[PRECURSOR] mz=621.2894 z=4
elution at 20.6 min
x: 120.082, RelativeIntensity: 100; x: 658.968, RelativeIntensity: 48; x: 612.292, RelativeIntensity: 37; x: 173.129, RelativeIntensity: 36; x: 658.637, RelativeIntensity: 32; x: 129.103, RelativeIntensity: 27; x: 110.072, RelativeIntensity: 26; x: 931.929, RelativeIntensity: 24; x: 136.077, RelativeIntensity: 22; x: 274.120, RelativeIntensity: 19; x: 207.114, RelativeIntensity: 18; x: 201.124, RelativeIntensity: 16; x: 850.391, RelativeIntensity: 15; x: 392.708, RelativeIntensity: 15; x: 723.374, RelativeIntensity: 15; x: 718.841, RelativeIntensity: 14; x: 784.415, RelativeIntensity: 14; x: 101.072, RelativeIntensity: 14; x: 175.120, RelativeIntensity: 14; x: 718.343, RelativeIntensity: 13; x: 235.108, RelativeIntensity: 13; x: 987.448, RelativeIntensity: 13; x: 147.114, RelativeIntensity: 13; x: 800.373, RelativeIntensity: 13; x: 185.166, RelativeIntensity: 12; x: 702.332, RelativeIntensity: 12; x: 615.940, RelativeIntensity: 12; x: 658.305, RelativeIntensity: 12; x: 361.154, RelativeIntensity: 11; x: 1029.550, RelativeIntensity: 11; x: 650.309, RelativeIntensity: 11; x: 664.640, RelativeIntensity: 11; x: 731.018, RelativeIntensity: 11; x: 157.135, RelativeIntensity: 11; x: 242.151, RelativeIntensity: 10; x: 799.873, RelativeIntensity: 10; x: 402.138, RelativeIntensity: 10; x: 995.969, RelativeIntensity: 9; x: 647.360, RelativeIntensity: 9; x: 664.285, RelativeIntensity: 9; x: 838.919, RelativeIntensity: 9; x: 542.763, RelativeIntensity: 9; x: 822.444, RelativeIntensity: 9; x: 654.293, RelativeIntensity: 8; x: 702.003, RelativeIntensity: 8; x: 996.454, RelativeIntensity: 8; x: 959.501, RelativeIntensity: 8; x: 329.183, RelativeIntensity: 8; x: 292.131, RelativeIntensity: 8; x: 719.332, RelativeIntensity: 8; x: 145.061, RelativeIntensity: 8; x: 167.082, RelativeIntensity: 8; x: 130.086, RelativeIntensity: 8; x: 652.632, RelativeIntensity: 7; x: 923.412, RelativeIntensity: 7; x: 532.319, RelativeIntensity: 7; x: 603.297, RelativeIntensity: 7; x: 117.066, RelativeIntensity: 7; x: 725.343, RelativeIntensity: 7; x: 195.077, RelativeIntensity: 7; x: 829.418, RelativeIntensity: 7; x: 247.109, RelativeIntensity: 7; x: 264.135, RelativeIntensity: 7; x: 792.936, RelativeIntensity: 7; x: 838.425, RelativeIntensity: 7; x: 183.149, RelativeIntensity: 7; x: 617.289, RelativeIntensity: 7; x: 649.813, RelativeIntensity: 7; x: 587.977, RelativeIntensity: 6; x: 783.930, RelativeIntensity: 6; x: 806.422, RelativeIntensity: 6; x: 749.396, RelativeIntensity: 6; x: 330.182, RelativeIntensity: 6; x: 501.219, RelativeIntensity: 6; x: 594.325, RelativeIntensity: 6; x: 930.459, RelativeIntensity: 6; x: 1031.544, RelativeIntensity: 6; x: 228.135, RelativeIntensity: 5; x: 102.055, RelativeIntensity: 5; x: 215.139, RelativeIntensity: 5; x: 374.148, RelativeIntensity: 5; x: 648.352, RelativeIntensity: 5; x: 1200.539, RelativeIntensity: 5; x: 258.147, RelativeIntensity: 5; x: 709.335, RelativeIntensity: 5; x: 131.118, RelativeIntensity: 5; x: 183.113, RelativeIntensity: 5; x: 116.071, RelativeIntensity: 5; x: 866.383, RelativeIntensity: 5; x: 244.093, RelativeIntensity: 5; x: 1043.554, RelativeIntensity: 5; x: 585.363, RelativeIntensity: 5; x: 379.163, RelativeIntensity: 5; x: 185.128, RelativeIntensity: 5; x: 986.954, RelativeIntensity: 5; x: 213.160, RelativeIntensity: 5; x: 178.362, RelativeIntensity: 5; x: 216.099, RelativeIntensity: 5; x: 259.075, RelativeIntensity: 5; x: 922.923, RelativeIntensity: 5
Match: GSFSIQYTYHVDANDHDQSR(me)K
Reliability: 80%
Other possibilities: GSFSIQYTYHVDANDHD(me)QSRK, probability 10%
The site of the modification is ambiguous.
Protein match: Semenogelin-1 (SEMG1, P04279)
Species: Homo sapiens
What each peak is (best match):
147.114: y1
532.319: y4
784.415: y6
392.708: y6++
542.763: y9++
649.813: y11++
718.343: y12++
799.873: y13++
850.391: y14++
931.929: y15++
995.969: y16++
702.003: y17+++
731.018: y18+++
145.061: b2
292.131: b3
379.163: b4
129.103: y1-H2O
130.086: y1-NH3
996.454: y8-NH3
709.335: y12-H2O++
922.923: y15-H2O++
923.412: y15-NH3++
986.954: y16-H2O++
987.448: y16-NH3++
274.120: b3-H2O
361.154: b4-H2O
117.066: a2
264.135: a3
329.183: int(SIQ)
101.072: imm(Q)
110.072: imm(H)
120.082: imm(F)
136.077: imm(Y)
702.332: y17+++ isotope
718.841: y12++ isotope
800.373: y13++ isotope

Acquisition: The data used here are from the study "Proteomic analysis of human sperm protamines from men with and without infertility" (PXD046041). The sample originates from Homo sapiens. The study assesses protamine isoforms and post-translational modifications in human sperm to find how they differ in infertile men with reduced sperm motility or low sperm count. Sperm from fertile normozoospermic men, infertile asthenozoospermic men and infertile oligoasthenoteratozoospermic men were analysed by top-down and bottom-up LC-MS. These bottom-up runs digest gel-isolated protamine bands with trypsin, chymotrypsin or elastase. Recorded for this sample: material: sperm; extract: acid-extracted protamines, gel bands of protamine 1 and 2. Proteins were subjected to digestion with trypsin. The peptides were measured on Orbitrap Fusion Lumos.